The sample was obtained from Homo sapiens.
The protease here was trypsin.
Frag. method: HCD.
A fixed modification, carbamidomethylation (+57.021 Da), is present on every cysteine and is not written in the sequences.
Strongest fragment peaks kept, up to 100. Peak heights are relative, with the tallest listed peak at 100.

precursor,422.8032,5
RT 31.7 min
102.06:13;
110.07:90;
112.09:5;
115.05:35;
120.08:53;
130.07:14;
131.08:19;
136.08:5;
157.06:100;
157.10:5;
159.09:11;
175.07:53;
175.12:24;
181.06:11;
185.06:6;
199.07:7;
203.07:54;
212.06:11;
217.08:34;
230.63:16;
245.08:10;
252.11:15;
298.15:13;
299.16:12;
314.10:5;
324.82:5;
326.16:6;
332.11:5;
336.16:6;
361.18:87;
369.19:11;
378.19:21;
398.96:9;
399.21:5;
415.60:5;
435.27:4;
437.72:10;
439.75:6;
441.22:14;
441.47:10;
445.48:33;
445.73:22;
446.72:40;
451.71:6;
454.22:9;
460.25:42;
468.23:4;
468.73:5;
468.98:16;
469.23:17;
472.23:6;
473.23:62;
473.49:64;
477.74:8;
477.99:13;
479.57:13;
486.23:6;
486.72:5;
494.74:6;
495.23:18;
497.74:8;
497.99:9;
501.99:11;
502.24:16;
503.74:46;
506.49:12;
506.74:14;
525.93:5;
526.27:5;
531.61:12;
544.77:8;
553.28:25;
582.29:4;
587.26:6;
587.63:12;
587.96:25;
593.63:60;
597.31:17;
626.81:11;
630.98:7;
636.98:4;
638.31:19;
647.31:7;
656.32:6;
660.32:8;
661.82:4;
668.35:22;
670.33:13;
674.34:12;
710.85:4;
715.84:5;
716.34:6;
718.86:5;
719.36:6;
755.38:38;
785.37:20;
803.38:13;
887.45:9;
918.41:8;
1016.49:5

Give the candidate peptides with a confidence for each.
SDEWRPSFVNHSAHVGER
Match confidence: 0.99

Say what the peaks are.
y1 at 175.12; y3 at 361.18; y4 at 460.25; y4(2+) at 230.63; y5 at 597.31; y5(2+) at 299.16; y6 at 668.35; y7 at 755.38; y7(2+) at 378.19; y8(2+) at 446.72; y8(3+) at 298.15; y9(2+) at 503.74; y9(3+) at 336.16; y10(2+) at 553.28; y10(3+) at 369.19; y11(2+) at 626.81; y12(2+) at 670.33; y13(2+) at 718.86; y13(3+) at 479.57; y14(3+) at 531.61; y15(3+) at 593.63; b2 at 203.07; b3 at 332.11; y6-NH3(2+) at 326.16; y8-H2O(2+) at 437.72; y9-H2O(2+) at 494.74; y9-NH3(2+) at 495.23; y10-NH3(2+) at 544.77; y12-NH3(2+) at 661.82; b2-H2O at 185.06; b3-H2O at 314.10; a2 at 175.07; internal VG at 157.10; internal DE-CO at 217.08; internal DE at 245.08; internal NH at 252.11; internal EWR-H2O at 454.22; internal EWR at 472.23; internal DEWR at 587.26; immonium E at 102.06; immonium H at 110.07; immonium R-NH3 at 112.09; immonium F at 120.08; immonium W at 159.09; y13(2+)+i at 719.36

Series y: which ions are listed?
y1, y3, y4, y5, y6, y7, y8, y9, y10, y11, y12, y13, y14 and y15.

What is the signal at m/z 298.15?
m/z 298.15 is labelled y8(3+), which refers to the last 8 residues (HSAHVGER), charge 3+.

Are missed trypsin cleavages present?
Zero missed sites.

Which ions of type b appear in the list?
b2 and b3.